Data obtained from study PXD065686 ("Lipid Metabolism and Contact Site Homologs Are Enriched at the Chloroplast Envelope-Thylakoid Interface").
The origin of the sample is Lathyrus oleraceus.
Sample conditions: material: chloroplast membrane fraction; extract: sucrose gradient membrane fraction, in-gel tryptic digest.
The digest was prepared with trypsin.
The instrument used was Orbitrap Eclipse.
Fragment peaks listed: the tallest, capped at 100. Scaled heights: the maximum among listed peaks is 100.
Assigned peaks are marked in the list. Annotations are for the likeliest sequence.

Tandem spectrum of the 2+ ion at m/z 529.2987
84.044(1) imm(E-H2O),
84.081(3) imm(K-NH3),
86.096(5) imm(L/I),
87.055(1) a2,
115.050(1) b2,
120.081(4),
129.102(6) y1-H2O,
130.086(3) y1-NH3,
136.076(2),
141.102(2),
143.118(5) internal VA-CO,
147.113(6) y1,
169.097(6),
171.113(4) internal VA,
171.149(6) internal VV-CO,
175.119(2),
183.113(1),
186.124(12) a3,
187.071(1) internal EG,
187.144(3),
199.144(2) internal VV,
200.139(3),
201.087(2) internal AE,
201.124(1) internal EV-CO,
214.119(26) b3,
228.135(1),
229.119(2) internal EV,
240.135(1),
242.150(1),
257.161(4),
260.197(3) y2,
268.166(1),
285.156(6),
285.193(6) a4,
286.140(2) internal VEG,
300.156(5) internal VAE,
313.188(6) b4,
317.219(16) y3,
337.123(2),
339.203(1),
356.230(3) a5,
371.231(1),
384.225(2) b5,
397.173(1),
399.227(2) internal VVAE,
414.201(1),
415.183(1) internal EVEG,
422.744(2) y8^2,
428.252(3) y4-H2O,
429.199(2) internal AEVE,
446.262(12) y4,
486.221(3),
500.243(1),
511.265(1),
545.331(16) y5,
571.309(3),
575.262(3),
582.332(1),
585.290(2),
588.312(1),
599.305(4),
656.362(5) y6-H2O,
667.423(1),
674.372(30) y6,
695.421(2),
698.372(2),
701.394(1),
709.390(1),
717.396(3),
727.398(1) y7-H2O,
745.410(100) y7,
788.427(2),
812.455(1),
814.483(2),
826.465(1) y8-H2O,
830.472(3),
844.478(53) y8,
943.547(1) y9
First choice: GGVVAEVEGLK
Reliability: almost certain
Chemical formula: C46H80N12O16
Mass error: +1.2 ppm
Explained intensity: 82%
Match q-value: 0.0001
Observed mass: 1056.583 Da